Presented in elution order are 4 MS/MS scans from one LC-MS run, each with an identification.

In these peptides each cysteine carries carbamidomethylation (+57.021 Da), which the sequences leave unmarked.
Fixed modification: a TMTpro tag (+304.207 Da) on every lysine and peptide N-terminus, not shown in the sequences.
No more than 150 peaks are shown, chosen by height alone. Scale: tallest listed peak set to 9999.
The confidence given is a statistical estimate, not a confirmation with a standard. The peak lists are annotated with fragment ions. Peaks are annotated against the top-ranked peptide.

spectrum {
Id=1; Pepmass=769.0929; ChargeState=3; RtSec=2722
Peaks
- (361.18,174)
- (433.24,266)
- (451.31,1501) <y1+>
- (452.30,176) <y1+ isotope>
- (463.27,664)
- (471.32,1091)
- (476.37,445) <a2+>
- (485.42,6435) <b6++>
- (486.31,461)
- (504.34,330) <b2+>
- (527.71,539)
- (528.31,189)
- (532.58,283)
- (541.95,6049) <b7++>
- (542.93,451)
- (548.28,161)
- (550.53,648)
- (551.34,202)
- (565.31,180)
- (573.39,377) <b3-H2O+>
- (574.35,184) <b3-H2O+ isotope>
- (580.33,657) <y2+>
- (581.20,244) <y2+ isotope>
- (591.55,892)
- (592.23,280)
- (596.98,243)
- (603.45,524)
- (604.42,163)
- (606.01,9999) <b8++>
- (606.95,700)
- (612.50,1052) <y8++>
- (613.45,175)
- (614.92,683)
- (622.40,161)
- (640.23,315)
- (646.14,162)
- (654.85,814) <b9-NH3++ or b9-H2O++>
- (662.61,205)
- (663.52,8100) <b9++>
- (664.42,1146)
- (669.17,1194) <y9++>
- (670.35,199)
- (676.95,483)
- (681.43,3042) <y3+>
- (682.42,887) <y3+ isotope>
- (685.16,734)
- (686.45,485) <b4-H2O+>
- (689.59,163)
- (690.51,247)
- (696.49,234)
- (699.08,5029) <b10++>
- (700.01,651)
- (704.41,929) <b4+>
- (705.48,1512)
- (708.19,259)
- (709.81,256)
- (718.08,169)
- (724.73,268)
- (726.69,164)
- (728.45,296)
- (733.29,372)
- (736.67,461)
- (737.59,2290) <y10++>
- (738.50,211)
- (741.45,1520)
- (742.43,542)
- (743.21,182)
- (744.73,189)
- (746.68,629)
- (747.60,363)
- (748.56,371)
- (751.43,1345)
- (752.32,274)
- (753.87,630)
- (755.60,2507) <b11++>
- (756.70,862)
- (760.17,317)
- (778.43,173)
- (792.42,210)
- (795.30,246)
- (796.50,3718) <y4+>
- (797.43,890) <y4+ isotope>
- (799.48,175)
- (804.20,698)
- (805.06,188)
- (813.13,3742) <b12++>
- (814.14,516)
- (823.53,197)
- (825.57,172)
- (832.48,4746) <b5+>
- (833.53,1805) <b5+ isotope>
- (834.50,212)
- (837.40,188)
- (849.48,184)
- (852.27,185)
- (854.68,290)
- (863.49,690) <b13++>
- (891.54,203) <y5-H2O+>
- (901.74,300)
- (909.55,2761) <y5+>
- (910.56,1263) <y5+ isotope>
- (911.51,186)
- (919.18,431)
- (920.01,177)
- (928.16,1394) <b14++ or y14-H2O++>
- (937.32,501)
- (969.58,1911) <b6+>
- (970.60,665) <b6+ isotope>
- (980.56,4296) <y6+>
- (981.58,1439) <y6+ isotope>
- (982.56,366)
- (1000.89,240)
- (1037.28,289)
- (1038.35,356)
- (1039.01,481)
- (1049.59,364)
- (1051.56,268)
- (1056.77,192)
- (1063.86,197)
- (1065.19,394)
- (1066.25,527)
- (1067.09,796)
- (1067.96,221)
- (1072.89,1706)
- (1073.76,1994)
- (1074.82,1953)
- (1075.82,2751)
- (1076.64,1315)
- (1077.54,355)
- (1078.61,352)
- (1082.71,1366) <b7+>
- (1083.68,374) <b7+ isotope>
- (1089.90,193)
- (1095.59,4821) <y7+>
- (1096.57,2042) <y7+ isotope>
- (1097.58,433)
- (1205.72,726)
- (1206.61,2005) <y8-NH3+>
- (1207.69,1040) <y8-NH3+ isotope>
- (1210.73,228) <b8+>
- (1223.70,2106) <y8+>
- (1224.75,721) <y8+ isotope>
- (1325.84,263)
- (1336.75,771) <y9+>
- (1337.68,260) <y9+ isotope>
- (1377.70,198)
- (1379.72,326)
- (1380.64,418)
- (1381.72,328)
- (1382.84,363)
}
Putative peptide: QASIQHIQN[+0.9840]AIDTEK, 0.98

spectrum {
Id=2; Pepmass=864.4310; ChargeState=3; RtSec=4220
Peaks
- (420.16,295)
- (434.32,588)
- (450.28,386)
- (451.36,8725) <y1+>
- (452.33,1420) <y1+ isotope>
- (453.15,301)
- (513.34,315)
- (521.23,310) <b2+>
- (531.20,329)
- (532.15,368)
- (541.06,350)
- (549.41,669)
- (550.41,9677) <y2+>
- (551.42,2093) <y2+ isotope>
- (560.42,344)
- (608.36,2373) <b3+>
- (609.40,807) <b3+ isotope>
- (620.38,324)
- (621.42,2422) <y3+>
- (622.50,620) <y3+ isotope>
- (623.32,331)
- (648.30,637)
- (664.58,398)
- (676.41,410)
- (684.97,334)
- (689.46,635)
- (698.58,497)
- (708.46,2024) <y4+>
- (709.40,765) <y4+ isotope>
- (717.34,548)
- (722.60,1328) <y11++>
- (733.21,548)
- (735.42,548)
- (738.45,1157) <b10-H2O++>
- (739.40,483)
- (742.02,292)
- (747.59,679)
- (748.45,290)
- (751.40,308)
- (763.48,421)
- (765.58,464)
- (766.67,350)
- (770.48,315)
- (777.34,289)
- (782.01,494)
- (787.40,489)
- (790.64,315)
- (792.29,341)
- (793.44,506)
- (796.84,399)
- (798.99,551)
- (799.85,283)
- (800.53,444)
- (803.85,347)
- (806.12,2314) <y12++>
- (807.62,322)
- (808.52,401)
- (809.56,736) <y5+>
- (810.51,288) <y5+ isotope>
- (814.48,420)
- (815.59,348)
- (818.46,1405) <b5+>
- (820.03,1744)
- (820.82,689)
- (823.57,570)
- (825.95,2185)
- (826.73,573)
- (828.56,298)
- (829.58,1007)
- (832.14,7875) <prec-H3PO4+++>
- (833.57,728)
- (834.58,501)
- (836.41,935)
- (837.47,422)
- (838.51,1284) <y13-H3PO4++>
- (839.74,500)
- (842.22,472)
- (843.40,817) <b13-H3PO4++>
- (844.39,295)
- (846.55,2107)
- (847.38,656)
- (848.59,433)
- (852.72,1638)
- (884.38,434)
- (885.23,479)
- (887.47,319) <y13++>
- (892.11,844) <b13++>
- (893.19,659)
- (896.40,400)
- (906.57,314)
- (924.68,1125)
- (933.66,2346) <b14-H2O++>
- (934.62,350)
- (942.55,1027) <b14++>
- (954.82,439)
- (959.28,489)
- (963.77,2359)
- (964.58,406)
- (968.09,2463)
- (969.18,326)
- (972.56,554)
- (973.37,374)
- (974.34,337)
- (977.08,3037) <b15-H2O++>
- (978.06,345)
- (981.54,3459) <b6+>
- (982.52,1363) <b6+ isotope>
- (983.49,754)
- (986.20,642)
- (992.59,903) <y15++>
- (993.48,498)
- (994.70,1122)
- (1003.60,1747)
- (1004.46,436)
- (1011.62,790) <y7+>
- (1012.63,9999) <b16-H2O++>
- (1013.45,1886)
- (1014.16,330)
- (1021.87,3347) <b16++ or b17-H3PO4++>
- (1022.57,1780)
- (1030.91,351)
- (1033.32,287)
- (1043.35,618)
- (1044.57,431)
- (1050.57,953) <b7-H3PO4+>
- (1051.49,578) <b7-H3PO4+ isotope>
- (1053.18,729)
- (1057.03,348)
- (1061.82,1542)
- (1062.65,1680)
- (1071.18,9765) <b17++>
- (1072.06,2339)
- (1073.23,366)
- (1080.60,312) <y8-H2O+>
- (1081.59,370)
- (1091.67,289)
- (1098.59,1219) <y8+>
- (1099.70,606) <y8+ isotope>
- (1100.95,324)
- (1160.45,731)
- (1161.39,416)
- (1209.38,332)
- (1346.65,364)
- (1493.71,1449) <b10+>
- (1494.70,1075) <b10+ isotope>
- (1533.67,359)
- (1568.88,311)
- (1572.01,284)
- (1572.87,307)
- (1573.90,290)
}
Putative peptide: ESSPLYS[+79.9663]PTFSDSTSAVK, 0.95

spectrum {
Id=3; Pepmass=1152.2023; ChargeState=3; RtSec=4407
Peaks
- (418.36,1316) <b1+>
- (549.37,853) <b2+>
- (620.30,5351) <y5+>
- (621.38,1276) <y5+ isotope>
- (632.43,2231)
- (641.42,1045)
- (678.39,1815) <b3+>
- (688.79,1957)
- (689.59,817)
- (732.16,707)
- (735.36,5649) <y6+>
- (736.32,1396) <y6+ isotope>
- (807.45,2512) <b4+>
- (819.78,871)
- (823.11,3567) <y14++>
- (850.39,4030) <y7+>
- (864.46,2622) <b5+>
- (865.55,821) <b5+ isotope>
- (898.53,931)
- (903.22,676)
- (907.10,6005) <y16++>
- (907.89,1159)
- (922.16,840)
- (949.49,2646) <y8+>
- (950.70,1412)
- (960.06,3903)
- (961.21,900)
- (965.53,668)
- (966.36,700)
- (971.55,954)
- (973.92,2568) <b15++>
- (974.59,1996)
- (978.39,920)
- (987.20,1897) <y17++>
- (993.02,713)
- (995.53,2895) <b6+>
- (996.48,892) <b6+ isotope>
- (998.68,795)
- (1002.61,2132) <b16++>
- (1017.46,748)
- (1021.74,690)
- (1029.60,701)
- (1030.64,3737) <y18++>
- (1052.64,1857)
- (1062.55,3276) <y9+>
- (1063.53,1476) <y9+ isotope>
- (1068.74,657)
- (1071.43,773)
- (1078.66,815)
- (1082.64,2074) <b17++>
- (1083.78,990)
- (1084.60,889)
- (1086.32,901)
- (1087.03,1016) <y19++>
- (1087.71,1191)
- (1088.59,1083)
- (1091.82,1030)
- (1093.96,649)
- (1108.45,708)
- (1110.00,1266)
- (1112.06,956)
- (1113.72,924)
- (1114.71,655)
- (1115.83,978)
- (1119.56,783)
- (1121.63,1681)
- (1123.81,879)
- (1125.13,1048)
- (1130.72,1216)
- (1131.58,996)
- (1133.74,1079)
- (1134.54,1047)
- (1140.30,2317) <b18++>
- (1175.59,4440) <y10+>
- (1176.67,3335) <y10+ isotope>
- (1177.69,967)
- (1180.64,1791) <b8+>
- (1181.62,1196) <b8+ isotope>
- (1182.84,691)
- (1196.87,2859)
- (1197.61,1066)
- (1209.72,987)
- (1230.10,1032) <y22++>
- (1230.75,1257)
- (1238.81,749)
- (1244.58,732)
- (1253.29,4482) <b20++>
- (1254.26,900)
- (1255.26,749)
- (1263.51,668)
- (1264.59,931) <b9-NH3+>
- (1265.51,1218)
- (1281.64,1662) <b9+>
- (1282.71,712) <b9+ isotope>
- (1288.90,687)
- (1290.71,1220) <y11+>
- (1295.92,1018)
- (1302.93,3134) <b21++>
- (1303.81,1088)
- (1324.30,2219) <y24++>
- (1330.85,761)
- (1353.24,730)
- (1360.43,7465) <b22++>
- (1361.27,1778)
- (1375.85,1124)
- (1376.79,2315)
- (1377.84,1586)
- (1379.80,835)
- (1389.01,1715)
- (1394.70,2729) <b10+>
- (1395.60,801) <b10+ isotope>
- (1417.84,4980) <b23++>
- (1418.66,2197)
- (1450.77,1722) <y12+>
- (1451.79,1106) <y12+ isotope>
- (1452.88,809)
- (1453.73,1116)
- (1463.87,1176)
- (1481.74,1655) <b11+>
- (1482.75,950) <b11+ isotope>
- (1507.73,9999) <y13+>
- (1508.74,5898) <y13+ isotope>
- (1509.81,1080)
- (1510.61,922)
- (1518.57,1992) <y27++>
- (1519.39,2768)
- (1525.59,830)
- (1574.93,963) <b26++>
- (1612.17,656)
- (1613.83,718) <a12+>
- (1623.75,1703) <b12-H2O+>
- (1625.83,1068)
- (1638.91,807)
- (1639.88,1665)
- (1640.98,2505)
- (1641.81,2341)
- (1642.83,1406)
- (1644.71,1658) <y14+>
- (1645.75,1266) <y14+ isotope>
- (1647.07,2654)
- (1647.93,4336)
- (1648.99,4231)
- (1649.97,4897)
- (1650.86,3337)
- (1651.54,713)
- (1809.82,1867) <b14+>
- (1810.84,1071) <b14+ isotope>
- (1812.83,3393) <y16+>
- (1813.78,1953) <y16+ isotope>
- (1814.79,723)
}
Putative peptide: IMEEGMGQTISCPAHGCDILVDDNTVMR isolated at M+1, 0.99

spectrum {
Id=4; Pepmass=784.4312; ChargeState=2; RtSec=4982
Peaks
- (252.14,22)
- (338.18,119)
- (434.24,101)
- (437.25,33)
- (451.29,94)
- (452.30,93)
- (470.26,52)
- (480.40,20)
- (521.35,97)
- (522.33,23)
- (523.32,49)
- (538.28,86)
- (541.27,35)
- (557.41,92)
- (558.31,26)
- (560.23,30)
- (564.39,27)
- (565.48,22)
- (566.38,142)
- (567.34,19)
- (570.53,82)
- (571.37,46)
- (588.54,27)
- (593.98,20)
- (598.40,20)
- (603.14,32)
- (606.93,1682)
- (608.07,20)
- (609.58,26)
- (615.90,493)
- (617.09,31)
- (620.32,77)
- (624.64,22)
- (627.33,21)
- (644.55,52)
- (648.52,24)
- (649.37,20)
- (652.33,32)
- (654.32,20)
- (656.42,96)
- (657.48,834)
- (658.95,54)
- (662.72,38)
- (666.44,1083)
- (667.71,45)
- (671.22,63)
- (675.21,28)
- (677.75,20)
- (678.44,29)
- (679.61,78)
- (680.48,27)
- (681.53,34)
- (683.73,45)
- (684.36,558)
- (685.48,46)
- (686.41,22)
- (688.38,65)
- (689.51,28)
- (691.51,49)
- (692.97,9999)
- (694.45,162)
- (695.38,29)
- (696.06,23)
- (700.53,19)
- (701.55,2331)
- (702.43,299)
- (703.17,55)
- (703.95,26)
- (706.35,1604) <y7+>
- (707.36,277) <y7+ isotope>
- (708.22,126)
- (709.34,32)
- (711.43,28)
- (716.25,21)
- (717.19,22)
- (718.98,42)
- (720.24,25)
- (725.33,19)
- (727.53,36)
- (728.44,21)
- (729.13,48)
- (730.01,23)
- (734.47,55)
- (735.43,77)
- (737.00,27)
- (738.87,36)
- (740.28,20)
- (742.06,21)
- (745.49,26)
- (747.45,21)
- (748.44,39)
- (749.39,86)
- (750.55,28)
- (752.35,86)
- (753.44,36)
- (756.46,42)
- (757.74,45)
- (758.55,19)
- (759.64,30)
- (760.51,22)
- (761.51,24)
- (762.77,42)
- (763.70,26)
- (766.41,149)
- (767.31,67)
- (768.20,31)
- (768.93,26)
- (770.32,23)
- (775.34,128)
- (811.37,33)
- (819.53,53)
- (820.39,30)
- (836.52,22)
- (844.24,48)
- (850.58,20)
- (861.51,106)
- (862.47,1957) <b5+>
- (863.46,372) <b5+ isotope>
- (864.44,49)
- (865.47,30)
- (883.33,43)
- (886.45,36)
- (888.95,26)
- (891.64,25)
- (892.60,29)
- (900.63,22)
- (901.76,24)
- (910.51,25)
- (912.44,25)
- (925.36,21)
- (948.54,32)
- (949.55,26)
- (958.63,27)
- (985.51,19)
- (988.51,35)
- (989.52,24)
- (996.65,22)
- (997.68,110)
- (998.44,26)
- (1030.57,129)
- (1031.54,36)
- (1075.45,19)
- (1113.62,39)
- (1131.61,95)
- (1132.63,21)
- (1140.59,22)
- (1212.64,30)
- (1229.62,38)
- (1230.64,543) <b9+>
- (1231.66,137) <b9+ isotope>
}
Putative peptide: SEVEIPATVTAF, 0.90

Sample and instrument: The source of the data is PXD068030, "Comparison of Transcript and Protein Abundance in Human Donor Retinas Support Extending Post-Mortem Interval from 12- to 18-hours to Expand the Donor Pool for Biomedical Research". The sample was prepared from Homo sapiens. Recorded for this sample: material: retina (macular punch inferior to fovea); mixed in multiplex: post-mortem interval 12 h and 18 h, 7 donors; fraction: high pH fraction 21% acetonitrile. Proteins were subjected to digestion with trypsin. Spectra were recorded on Orbitrap Eclipse using CID fragmentation. Expect fragment mass errors of up to 0.5 m/z.